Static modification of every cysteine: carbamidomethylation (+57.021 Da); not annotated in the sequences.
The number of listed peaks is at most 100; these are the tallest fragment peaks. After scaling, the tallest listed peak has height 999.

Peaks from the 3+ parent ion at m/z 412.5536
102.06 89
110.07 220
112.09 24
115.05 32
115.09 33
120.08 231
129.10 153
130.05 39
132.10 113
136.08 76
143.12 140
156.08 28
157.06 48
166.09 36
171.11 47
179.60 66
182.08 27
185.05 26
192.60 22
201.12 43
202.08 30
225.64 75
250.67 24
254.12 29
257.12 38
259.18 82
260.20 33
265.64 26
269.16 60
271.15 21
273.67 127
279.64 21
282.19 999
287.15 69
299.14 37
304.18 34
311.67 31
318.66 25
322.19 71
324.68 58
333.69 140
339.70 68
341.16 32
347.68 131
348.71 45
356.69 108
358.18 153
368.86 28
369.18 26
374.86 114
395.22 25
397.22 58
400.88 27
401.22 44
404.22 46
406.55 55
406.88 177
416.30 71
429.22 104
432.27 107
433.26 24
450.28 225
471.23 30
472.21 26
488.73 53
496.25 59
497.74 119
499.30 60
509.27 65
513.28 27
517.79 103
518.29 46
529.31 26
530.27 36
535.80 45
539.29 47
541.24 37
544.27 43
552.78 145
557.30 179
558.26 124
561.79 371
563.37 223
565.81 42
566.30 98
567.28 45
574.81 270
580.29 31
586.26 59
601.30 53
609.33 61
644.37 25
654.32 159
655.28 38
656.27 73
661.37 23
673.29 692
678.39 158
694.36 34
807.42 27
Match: SNRAEDFRKL (confidence 0.99)
Mods: none
Mass error: -2.3 ppm
Share of listed intensity explained: 55%
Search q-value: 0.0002
Annotated peaks:
immonium E	102.06
immonium R-NH3	112.09
immonium F	120.08
y_1+	132.10
b_3++	179.60
b_2-NH3+	185.05
b_2+	202.08
y_2+	260.20
NR internal	271.15
y_4-NH3++	273.67
b_5++	279.64
y_4++	282.19
FR internal	304.18
y_5++	339.70
b_3-NH3+	341.16
b_3+	358.18
y_6-H2O++	395.22
y_6++	404.22
prec-H2O+++	406.55
prec-NH3+++	406.88
y_3+	416.30
b_4+	429.22
FRK internal	432.27
RAED internal	472.21
b_8++	488.73
y_8-NH3++	509.27
y_8++	517.79
a_5+	530.27
b_5-NH3+	541.24
b_9-NH3++	544.27
b_9++	552.78
b_5+	558.26
y_4+	563.37
y_9-H2O++	565.81
y_9-NH3++	566.30
y_9++	574.81
b_6-H2O+	655.28
b_6-NH3+	656.27
y_5-NH3+	661.37
b_6+	673.29
y_5+	678.39

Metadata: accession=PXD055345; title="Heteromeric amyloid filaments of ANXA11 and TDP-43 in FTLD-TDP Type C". Sample from Homo sapiens. Recorded for this sample: material: prefrontal cortex, sarkosyl-insoluble filament extract; clinical group: FTLD-TDP type C; extract: sarkosyl-insoluble, chymotrypsin digest; fraction: 2. Protein digestion was performed with chymotrypsin. Spectra from Q Exactive Plus, fragmentation method HCD.